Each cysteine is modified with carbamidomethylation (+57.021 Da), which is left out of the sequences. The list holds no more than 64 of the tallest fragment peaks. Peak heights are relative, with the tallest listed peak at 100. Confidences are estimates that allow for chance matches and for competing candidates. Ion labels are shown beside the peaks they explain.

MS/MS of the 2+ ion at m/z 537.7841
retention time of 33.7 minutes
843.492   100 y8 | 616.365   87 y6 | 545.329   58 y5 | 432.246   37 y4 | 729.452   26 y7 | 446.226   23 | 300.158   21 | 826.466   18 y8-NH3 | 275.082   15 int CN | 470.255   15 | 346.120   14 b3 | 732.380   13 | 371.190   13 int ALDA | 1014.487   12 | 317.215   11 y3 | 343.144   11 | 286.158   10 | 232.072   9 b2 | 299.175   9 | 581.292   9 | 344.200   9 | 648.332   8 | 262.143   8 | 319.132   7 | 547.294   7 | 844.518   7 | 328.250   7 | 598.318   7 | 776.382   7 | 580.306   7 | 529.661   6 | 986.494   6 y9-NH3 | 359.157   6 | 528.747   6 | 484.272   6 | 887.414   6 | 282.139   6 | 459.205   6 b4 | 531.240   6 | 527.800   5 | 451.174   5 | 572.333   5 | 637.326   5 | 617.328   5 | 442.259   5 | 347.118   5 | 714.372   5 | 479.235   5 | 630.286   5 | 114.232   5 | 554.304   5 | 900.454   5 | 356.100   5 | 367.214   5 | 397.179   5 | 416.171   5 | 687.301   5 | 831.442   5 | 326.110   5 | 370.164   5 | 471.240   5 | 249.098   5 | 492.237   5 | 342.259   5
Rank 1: ACNIALDAVK
Confidence: near certain
PTMs: only the fixed ones
Molecular formula: C45H79N13O15S
Cleavages seen: 6 of 9
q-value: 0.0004
Neutral mass: 1073.554 Da
Termini: one end was not made by the enzyme

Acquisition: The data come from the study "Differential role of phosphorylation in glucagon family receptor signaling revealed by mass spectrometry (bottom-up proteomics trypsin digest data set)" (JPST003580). Organism(s): Homo sapiens. The study asks which C-terminal tail residues of glucagon-family class B1 GPCRs (GCGR, GIPR, GLP-1R) become phosphorylated after agonist stimulation. In this bottom-up dataset, HEK293-derived cells transiently expressing FLAG-tagged GCGR or GIPR were stimulated for 10 min with 1 µM native peptide agonist or DMSO vehicle. In a further GCGR experiment, cells were treated with a biotinylated agonist or antagonist and the receptor was enriched on streptavidin. Receptors were immunoprecipitated or enriched and digested with trypsin for phosphopeptide quantification. The sample was digested using trypsin.